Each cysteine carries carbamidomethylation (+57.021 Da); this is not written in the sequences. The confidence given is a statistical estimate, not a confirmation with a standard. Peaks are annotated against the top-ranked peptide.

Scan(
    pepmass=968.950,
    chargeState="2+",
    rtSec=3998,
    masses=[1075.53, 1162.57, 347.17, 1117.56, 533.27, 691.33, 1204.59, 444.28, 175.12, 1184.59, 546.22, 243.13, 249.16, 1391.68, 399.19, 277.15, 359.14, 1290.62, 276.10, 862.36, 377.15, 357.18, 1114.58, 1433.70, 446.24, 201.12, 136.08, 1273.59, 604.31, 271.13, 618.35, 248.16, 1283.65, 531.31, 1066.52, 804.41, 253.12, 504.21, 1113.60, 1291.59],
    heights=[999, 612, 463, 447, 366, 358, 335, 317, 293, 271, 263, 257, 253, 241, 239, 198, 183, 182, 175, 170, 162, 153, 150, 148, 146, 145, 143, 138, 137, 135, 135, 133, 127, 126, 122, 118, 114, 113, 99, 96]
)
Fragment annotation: y1 +R at 175.12 | y3 +GD at 347.17 | y4 +V at 446.24 | y5 +S at 533.27 | y6 +A at 604.31 | y7 +S at 691.33 | y8 +L at 804.41 | y12 at 1204.59 | b3 +DIQ at 357.18 | b4 +M(ox) at 504.21 | a2 at 201.12 | int(QM(ox)T-H2O) at 359.14 | int(QM(ox)T) at 377.15
Candidate: DIQM(ox)TQSPS(fo)TLSASVGDR [0.50] or DIQM(ox)TQSPST(fo)LSASVGDR [0.35]
The site of the modification is ambiguous.
Neutral mass: 1935.885 Da

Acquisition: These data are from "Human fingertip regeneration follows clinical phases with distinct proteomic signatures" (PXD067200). The analysed material came from Homo sapiens. enzyme=trypsin. MS used: Q Exactive HF.